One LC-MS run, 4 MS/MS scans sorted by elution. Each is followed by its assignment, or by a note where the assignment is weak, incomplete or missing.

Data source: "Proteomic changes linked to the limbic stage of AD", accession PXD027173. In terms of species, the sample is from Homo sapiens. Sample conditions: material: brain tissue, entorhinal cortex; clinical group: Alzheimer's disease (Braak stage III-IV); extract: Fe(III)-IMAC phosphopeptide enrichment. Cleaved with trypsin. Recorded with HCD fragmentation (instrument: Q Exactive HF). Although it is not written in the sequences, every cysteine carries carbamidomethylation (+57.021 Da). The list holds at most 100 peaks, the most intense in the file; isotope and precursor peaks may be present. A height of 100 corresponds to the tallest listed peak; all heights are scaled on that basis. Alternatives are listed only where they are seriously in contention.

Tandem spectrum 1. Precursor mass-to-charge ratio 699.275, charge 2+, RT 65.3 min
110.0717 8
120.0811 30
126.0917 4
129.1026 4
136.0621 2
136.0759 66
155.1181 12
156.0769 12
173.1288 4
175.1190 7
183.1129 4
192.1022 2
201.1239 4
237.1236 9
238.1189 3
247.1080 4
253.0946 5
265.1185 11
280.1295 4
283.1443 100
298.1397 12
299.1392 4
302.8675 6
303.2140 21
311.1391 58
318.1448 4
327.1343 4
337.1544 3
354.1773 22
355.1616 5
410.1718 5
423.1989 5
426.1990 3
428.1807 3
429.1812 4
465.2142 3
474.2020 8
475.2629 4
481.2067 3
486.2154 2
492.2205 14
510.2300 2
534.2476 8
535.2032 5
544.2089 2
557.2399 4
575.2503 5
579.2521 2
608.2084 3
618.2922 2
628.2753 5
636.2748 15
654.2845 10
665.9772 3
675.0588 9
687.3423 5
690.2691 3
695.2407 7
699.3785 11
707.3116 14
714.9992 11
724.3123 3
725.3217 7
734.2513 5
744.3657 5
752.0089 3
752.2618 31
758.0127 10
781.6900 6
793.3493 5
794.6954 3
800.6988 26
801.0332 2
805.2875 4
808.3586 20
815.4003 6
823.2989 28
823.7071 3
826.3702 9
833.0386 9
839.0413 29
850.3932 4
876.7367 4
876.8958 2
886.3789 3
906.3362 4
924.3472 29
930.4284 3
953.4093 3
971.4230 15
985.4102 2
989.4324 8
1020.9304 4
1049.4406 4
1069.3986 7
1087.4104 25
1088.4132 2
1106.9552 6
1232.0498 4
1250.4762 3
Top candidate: FYYTAGSSS[Phospho]PTH
P(correct): 98%
Marked peaks:
156.0769	y_1 +H
354.1773	y_3 +PT
608.2084	y_5 +SS[Phospho]
695.2407	y_6 +S
752.2618	y_7 +G
823.2989	y_8 +A
924.3472	y_9 +T
1087.4104	y_10 +Y
544.2089	y_10²⁺
1250.4762	y_11 +Y
311.1391	b_2 +FY
474.2020	b_3 +Y
575.2503	b_4 +T
423.1989	y_4-H3PO4
510.2300	y_5-H3PO4
299.1392	y_6-H3PO4²⁺
654.2845	y_7-H3PO4
734.2513	y_7-H2O
725.3217	y_8-H3PO4
805.2875	y_8-H2O
826.3702	y_9-H3PO4
906.3362	y_9-H2O
989.4324	y_10-H3PO4
1069.3986	y_10-H2O
535.2032	y_10-H2O²⁺
557.2399	b_4-H2O
628.2753	b_5-H2O
283.1443	a_2
690.2691	precursor-H2O²⁺
237.1236	int. YT-CO
247.1080	int. YT-H2O
265.1185	int. YT
327.1343	int. YY
410.1718	int. YYT-H2O
428.1807	int. YYT
110.0717	imm H
120.0811	imm F
136.0759	imm Y
1088.4132	y_10 M+1

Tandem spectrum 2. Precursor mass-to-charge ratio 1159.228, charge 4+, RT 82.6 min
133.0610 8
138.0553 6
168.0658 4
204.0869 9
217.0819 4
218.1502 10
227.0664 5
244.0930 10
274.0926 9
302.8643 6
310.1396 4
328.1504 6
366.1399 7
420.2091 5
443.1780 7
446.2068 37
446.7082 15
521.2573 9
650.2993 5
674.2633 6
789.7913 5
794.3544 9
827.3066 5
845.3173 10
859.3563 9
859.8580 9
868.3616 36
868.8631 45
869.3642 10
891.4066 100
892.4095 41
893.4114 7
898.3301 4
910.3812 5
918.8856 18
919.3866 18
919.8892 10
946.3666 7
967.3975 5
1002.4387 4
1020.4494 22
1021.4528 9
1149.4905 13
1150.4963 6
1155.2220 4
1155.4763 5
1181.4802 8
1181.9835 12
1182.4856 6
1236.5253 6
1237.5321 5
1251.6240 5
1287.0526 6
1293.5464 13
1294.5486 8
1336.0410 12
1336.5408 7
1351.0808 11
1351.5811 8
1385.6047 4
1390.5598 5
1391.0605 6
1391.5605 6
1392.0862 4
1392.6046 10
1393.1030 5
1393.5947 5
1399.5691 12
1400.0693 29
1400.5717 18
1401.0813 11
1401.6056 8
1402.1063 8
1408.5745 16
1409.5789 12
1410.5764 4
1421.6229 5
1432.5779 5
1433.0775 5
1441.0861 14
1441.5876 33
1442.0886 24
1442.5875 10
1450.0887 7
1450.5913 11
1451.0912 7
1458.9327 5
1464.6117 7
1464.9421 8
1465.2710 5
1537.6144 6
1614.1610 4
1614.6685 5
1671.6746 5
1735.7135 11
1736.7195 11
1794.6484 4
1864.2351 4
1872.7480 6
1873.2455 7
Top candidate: KLCNGVNDCGDNSDESPQQNCRPRT[Phospho]GEENCNVNNGGCAQK picked at isotope +1
P(correct): 15%
Alternatives: CQQCHNY[Phospho]QLCQDCFWRGHAGGSHSNQHQMKEYTSWK (prob. 15%); KLCNGVNDCGDNSDES[Phospho]PQQNCRPRTGEENCNVNNGGCAQK picked at isotope +1 (prob. 10%); something unlisted (prob. 60%)
Marked peaks under the best match:
1464.6117	y_13
674.2633	b_12²⁺
1401.6056	b_24²⁺
1385.6047	y_24-H3PO4²⁺
1392.6046	b_24-H2O²⁺
1393.1030	b_24-H2O²⁺ M+1
1393.5947	b_24-H2O²⁺ M+2
1402.1063	b_24²⁺ M+1

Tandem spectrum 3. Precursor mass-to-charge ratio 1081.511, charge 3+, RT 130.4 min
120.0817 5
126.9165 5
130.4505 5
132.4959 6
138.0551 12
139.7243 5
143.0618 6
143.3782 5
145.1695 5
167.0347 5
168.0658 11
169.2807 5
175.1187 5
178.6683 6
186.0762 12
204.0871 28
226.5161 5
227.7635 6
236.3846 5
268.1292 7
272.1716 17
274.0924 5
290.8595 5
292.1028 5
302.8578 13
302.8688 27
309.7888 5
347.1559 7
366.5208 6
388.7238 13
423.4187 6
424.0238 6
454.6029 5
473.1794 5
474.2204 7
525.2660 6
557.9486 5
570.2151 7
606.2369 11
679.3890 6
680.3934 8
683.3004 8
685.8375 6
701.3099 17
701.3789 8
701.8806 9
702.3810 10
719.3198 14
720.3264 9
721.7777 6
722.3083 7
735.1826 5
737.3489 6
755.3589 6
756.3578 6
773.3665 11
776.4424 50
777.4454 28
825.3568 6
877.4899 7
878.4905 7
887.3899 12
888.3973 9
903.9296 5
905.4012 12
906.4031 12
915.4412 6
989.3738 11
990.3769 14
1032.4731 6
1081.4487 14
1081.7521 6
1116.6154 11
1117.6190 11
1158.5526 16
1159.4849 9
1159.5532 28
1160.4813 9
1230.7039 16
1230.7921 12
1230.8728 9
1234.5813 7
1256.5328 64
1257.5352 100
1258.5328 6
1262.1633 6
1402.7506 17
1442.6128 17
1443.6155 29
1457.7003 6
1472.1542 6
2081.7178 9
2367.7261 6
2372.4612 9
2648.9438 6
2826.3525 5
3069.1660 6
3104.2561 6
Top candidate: GTTPSDLTPDDS[Phospho]PLQSFPTSPAATPPPAPAAR picked at isotope +2
P(correct): 55%
Alternatives: GTTPSDLTPDDSPLQS[Phospho]FPTSPAATPPPAPAAR picked at isotope +2 (prob. 25%); GTTPSDLTPDDSPLQSFPTS[Phospho]PAATPPPAPAAR picked at isotope +2 (prob. 10%); something unlisted (prob. 10%)
The peaks do not settle the modification site.
Marked peaks under the best match:
175.1187	y_1 +R
679.3890	y_7
776.4424	y_8 +P
388.7238	y_8²⁺
877.4899	y_9 +T
1116.6154	y_12 +PAA
701.3789	y_15²⁺ +PTS
1234.5813	y_24²⁺
773.3665	b_8
755.3589	b_8-H2O
2826.3525	b_29-H3PO4
120.0817	imm F
680.3934	y_7 M+1
701.8806	y_15²⁺ M+1
702.3810	y_15²⁺ M+2
756.3578	b_8-H2O M+1
777.4454	y_8 M+1
878.4905	y_9 M+1
1117.6190	y_12 M+1

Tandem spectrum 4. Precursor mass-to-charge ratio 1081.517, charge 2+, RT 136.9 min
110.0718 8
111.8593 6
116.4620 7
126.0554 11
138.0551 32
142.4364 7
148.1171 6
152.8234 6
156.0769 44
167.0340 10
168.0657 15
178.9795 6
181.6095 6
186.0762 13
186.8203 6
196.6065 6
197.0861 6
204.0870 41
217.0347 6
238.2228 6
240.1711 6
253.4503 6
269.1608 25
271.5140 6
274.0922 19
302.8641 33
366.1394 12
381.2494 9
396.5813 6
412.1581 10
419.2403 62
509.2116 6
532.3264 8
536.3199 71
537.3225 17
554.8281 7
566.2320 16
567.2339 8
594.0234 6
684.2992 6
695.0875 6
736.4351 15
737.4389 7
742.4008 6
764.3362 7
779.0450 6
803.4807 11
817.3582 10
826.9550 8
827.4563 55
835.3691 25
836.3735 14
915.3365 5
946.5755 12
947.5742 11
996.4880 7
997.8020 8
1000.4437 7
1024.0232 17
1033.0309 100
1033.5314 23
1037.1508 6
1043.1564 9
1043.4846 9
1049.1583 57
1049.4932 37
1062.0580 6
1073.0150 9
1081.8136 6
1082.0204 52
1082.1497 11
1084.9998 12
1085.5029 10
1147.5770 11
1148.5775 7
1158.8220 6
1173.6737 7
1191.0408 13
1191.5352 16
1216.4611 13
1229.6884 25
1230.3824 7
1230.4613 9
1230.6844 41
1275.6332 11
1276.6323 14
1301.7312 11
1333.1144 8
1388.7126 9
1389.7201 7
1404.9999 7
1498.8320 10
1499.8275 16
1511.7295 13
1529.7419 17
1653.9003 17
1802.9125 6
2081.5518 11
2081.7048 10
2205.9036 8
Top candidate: GGGGGGS[Phospho]PGPTAGPEPLSLPGILH
P(correct): 90%
Marked peaks:
156.0769	y_1 +H
269.1608	y_2 +L
536.3199	y_5 +PGI
736.4351	y_7 +SL
946.5755	y_9 +PL
1229.6884	y_12 +GPE
1498.8320	y_15 +PTA
826.9550	y_17²⁺ +PG
1216.4611	b_15
412.1581	b_7-H3PO4
509.2116	b_8-H3PO4
566.2320	b_9-H3PO4
764.3362	b_11-H3PO4
835.3691	b_12-H3PO4
915.3365	b_12-H2O
1073.0150	precursor-NH3²⁺
381.2494	int. LPGI
110.0718	imm H
537.3225	y_5 M+1
567.2339	b_9-H3PO4 M+1
737.4389	y_7 M+1
836.3735	b_12-H3PO4 M+1
947.5742	y_9 M+1
1499.8275	y_15 M+1